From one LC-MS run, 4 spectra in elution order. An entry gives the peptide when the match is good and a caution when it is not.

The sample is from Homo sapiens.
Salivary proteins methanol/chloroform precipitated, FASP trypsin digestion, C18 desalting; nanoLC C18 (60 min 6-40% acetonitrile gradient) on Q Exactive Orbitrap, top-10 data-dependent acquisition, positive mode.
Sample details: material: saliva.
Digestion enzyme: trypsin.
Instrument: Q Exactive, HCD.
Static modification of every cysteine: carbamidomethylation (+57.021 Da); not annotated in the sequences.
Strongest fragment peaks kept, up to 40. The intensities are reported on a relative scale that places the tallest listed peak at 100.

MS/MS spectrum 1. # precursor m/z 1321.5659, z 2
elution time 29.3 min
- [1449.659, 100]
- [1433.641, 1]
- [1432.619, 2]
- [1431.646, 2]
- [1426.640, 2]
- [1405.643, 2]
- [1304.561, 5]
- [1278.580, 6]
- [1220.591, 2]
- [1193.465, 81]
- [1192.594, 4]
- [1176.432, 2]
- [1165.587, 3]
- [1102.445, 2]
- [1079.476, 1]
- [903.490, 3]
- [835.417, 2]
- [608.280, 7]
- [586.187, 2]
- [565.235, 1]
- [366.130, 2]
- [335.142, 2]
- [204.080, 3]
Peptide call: no peptide assigned

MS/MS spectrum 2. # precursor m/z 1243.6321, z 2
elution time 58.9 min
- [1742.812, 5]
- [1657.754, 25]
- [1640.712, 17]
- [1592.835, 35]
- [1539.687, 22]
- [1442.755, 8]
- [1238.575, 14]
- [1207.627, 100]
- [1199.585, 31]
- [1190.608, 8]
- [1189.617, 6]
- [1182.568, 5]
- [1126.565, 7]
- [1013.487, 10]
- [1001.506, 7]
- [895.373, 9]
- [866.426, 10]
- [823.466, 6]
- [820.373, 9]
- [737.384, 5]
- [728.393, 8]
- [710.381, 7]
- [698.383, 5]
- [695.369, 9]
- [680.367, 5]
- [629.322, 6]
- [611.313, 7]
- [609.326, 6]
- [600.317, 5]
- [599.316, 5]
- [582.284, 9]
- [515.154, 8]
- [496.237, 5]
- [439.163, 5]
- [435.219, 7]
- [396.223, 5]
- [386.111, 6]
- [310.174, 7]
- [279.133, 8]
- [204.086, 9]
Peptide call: unidentified

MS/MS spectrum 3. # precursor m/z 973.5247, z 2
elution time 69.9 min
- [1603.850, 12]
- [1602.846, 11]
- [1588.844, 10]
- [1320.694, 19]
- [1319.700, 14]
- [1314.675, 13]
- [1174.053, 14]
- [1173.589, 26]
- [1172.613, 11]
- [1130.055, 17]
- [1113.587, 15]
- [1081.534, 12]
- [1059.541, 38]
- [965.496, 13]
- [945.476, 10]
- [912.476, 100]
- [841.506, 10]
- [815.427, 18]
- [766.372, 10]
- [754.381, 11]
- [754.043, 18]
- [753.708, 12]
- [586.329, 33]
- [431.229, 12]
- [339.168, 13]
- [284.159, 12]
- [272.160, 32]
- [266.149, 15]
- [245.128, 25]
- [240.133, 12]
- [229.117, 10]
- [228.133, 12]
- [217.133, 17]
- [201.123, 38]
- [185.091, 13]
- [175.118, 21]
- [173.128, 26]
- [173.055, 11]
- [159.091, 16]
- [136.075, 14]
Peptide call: no confident match

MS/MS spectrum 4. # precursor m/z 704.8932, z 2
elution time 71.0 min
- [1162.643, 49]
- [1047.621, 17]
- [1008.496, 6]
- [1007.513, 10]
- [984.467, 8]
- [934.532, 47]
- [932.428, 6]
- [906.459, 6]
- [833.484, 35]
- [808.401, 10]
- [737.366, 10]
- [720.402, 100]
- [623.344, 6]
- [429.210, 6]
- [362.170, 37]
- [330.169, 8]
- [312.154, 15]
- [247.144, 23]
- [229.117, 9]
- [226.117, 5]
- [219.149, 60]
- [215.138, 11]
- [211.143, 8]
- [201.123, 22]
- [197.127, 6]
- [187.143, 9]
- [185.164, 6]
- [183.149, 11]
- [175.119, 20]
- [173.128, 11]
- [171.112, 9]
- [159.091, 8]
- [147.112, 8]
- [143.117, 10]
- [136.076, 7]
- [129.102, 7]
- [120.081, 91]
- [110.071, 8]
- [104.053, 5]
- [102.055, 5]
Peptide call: KQSDVM[Oxidation]RFLLR (20%); FVMRVGTGGIVGSK at M+1 (10%)
Different peptides fit this precursor.
Peak assignments, assuming the first:
104.05,imm(M)
120.08,imm(F)
175.12,y1
1008.50,b8